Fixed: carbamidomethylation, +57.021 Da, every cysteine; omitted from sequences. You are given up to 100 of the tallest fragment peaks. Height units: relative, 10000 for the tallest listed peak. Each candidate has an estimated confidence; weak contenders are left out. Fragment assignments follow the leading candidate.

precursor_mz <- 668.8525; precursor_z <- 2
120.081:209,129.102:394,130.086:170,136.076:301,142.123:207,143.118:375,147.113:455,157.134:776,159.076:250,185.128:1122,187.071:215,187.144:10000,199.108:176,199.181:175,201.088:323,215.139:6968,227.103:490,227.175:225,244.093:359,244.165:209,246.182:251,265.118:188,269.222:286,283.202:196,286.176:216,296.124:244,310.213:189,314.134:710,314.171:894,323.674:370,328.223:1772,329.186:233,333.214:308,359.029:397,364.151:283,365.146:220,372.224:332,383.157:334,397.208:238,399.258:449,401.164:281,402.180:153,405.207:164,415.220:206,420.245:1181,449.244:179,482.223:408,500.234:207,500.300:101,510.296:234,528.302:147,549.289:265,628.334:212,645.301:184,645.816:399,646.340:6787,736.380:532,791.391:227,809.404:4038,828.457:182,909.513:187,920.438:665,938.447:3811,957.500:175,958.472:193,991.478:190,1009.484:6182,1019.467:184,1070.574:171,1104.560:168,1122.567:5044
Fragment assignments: 147.11 y1+ +K, 246.18 y2+ +V, 333.21 y3+ +S, 420.25 y4+ +S, 549.29 y5+ +E, 646.34 y6+ +P, 323.67 y6++, 809.40 y7+ +Y, 405.21 y7++, 938.45 y8+ +E, 1009.48 y9+ +A, 1122.57 y10+ +L, 215.14 b2+ +TL, 328.22 b3+ +L, 399.26 b4+ +A, 528.30 b5+ +E, 129.10 y1-H2O+, 130.09 y1-NH3+, 628.33 y6-H2O+, 791.39 y7-H2O+, 920.44 y8-H2O+, 991.48 y9-H2O+, 1104.56 y10-H2O+, 310.21 b3-H2O+, 510.30 b5-H2O+, 187.14 a2+, 157.13 int(LA-CO), 185.13 int(LA), 199.11 int(PE-CO), 199.18 int(LL-CO), 201.09 int(AE), 227.10 int(PE), 227.18 int(LL), 296.12 int(PES-H2O), 314.13 int(PES), 314.17 int(LAE), 364.15 int(AEY), 401.16 int(PESS), 500.23 int(PESSV), 136.08 Y immonium
Peptide candidates:
* TLLAEYPESSVK, very high
Theoretical neutral mass: 1335.6922 Da
Explained intensity: 88%
Backbone bonds with an ion: 10 of 11
Protein: Protein-lysine methyltransferase METTL21C (METTL21C, Q5VZV1)
Taxon: Homo sapiens

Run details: Species: Homo sapiens. Which fragmentation method? HCD.